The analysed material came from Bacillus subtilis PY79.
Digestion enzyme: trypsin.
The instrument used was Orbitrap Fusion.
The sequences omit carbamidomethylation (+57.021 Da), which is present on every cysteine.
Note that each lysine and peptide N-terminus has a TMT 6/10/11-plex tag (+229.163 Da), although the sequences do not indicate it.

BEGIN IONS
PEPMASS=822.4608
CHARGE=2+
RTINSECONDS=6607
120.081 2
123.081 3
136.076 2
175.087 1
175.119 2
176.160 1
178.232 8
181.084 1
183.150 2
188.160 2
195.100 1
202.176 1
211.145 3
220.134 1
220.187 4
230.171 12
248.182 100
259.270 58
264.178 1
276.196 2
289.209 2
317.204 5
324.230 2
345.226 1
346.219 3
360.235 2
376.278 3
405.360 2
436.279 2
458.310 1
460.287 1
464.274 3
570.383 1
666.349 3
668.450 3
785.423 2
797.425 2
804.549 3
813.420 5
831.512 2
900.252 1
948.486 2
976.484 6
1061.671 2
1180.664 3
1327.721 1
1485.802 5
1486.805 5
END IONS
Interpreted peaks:
y1 +R	175.119
y3 +LG	345.226
y4 +I	458.310
y6 +PI	668.450
y7 +Y	831.512
y9 +W[Oxidation]F	1180.664
y10 +F	1327.721
b1 +S	317.204
b2 +F	464.274
b3 +W[Oxidation]	666.349
b4 +F	813.420
b5 +Y	976.484
a1	289.209
a2	436.279
a4	785.423
a5	948.486
imm. F	120.081
imm. Y	136.076
whole tag	230.171
Best match: SFW[Oxidation]FYPIILGR (prob. 90%)
PTMs: oxidation on W3
Calculated mass: 1642.9074 Da
Backbone bonds with an ion: 8 of 10
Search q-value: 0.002
Precursor neutral mass: 1642.907 Da
Stretches of unproven order: P6-I7, L9-G10